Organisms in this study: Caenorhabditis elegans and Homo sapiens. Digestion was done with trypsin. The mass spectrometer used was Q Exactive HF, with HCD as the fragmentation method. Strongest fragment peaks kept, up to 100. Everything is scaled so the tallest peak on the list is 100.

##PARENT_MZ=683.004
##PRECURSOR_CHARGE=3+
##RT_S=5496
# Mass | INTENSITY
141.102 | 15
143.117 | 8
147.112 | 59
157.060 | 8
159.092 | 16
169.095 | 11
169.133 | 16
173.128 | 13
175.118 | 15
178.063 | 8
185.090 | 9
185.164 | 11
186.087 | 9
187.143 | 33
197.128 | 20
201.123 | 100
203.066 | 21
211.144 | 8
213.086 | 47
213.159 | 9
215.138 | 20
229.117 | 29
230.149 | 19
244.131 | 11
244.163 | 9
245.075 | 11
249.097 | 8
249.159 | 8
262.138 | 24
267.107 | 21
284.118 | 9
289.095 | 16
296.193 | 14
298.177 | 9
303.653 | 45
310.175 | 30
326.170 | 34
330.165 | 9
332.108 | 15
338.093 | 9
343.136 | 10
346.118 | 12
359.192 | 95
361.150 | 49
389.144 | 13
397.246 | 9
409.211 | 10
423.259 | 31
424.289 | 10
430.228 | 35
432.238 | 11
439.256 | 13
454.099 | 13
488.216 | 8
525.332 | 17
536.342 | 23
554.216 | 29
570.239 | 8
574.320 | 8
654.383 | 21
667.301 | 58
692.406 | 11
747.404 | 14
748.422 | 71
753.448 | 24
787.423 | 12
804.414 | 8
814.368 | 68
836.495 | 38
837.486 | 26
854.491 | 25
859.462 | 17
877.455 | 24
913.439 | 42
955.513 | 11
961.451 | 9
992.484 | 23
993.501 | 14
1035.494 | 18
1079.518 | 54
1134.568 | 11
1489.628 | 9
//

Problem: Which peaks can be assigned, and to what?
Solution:
- y1, 147.11
- y2-H2O, 244.13
- b2-H2O, 249.10
- y2, 262.14
- b2, 267.11
- internal C[+57.0215]QG, 346.12
- y3, 359.19
- y4, 430.23
- b5, 554.22
- b6, 667.30
- y7, 747.40
- b7, 814.37
- b8, 913.44
- y9, 1035.49
- y10, 1134.57

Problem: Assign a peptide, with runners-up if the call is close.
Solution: HESAEIFVVC[+57.0215]QGFLAPDK
Reliability: 99%
Probably mixed in: DLTKPVVTISDEPDILYK/3 at m/z 682.70, with b2 229.12, y2 310.18, b3 330.17, y3 423.26, y4 536.34, b6 654.38, y6 748.42, b7 753.45, b8 854.49, y8 992.48, y9 1079.52